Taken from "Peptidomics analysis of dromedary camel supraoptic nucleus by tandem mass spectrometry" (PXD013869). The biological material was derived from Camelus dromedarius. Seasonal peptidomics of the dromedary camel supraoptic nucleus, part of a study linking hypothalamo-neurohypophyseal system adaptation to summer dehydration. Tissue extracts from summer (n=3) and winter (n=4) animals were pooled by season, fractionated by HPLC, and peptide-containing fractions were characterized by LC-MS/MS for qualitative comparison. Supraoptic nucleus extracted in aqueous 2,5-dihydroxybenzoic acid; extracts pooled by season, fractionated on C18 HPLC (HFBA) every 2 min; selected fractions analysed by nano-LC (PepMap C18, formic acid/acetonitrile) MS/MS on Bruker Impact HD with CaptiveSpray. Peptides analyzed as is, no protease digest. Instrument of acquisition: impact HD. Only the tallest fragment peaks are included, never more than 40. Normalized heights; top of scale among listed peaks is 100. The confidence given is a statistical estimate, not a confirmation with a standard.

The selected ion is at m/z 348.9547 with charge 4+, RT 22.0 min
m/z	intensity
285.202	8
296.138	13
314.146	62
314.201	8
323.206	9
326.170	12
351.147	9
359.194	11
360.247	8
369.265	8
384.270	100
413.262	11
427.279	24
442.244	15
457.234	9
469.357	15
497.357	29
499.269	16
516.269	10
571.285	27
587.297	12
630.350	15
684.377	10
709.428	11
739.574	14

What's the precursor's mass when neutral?
From (m/z − 1.00728) × 4 we get 1391.790 Da.

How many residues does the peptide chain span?
It has 12 residues.

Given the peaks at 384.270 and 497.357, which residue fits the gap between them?
The observed gap, 113.087, agrees with the residue mass of leucine or isoleucine (L/I), 113.084.

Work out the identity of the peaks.
y3 at 314.146; y4 at 442.244; y5 at 571.285; y6 at 684.377; b3 at 384.270; b4 at 497.357; b6 at 709.428; y3-H2O at 296.138; int. RK at 285.202; int. LPD at 326.170; int. EKT at 359.194

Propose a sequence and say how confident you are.
VRKLPDLEKTGH (confidence 99%)

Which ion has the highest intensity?
Peak at m/z 384.270, assigned b3: the first 3 residues (VRK), charge 1+.

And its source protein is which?
Golgi-resident adenosine 3',5'-bisphosphate 3'-phosphatase (Cadr_000027413, A0A5N4CDG0), residues 291 to 302.

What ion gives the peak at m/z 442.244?
Ion: y4. m/z: 442.244. Corresponds to the last 4 residues (KTGH), charge 1+.